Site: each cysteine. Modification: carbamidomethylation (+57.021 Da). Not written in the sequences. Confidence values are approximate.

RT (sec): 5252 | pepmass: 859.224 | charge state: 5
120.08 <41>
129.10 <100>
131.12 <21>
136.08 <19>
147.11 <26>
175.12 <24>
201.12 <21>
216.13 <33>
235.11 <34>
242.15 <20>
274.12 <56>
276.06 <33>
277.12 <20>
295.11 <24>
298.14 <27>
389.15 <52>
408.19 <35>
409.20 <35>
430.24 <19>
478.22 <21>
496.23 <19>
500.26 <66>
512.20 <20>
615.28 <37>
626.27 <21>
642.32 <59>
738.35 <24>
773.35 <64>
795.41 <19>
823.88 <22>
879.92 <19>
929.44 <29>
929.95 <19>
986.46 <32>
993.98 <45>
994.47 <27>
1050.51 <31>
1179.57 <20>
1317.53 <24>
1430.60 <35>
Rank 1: ICDFENASKPQSIQESTGSIIEVLSKIDSEGGVSAN[Deamidated]HTSR - 90%
Elemental formula: C179H291N51O69S
Theoretical neutral mass: 4291.0550 Da
Bonds covered: 9 of 39
Source protein: Peroxisomal multifunctional enzyme type 2 (HSD17B4, P51659)
Species: Homo sapiens
Stretches of unproven order: I1-C2, F4-I21, E22-E30, G32-V33, S34-A35, H37-S39
Peaks accounted for: Imm-F 120.08 | y_1 175.12 | b_2 274.12 | b_3 389.15 | y_4 500.26 | y_5 615.28 | y_7 773.35 | y_9 929.44 | y_10 986.46 | y_19++ 993.98

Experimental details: Source organism: Homo sapiens. Experimental condition: clinical group: histologically normal; time: fetal; material: liver; extract: basic reversed-phase peptide fractionation; method: basic reversed-phase fractionation, LTQ Orbitrap Elite; fraction: 21. Cleaved with trypsin. Precursor fragmentation: HCD.